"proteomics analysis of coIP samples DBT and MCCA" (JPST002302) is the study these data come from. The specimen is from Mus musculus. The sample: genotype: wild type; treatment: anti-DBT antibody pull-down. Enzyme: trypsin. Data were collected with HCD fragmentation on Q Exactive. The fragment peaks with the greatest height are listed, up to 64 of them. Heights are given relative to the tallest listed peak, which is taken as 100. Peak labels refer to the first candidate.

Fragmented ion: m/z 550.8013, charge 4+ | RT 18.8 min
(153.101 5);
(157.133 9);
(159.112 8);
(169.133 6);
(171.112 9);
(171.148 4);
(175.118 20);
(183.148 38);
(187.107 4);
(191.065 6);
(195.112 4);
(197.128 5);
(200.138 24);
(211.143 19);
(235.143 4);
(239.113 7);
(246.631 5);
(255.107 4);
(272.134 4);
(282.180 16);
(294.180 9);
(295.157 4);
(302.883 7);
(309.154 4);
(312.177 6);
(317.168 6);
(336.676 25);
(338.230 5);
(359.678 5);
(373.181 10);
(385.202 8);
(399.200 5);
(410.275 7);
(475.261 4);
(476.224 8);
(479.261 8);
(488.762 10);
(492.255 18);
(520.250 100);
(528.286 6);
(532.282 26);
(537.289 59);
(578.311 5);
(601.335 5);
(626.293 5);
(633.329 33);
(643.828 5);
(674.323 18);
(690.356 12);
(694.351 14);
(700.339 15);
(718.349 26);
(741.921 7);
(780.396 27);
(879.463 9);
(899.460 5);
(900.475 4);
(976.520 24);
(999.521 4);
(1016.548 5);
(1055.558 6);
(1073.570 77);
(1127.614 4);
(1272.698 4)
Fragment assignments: y1 (175.118), y3 (475.261), y4 (532.282), y5 (633.329), y5^2 (317.168), y6 (780.396), y7 (879.463), y8 (976.520), y8^2 (488.762), y9 (1073.570), y9^2 (537.289), y10^2 (601.335), y11 (1272.698), y13^2 (741.921), b2 (272.134), b3 (373.181), b4 (520.250), b5^2 (309.154), b6 (718.349), b6^2 (359.678), b9 (999.521), b10 (1127.614), y9-H2O (1055.558), y9-H2O^2 (528.286), b2-NH3 (255.107), b6-H2O (700.339), b7-H2O^2 (399.200), a4 (492.255), a6 (690.356), int PV-CO (169.133), int PI-CO (183.148), int PP (195.112), int PV (197.128), int AK (200.138), int PI (211.143), int PIA (282.180), int PPV (294.180), int PIAK (410.275)
Ranked matches:
* DRTFPTPIAKPPVFTGK[Carbamidomethyl]DR	70%